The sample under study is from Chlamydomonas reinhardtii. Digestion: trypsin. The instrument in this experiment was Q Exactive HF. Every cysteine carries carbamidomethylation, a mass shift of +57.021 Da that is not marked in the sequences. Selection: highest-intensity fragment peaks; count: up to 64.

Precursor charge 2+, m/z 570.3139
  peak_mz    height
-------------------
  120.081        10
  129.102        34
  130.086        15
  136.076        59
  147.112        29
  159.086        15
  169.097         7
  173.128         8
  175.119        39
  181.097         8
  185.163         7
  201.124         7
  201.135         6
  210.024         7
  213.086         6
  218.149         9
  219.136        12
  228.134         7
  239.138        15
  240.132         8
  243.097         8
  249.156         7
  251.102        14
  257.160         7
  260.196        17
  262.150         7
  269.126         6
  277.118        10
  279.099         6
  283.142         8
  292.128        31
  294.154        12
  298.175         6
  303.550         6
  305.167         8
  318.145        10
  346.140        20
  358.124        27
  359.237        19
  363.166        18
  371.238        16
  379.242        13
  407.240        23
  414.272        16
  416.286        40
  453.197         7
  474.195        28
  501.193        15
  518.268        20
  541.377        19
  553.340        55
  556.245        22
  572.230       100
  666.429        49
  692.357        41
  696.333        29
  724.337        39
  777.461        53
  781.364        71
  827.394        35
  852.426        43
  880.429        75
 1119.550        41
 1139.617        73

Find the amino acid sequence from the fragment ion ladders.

Taking the precursor at m/z 570.3139 with its charge of 2+, we get a neutral mass of 1138.613 Da.

y ions read from the C-terminal end; the starting point is water plus a proton (19.018):
y1 147.112: +128.094 = K
y2 260.196: +113.084 = L/I
y? 416.286: +156.090 = a gap that may be R, or G + V (this step gives no order)
y? 553.340: +137.054 = H
y? 666.429: +113.089 = L/I
End of the y ladder to MH+: 473.19 = a gap, left open

The b series is read from the N-terminus and starts from a proton (1.007):
b? 346.140: +345.133 = a gap, left open
b? 474.195: +128.055 = Q
b? 724.337: +250.142 = a gap that may be H + L/I (this step gives no order)
b? 781.364: +57.027 = G
b? 880.429: +99.065 = V
(MH+ - H2O) less the final b ion: 241.18 = a gap that may be K + L/I (this step gives no order)

Combined: [gap 345.133]QLHGVLK. These steps give only the mass of each gap. Each L may be isoleucine.

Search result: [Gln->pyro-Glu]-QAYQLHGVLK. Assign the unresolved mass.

[Gln->pyro-Glu]-QAY accounts for the 345.133 gap (calc. 345.132).
The peptide's calculated mass is 1138.613 Da.

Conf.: almost certain, 99%
Assigned peaks: 129.102 y1-H2O; 130.086 y1-NH3; 136.076 imm(Y); 147.112 y1; 260.196 y2; 294.154 internal-HGV; 318.145 a3; 346.140 b3; 363.166 internal-AYQ; 407.240 internal-LHGV; 416.286 y4; 474.195 b4; 553.340 y5; 666.429 y6; 724.337 b6; 777.461 y7-NH3; 781.364 b7; 880.429 b8; 1139.617 p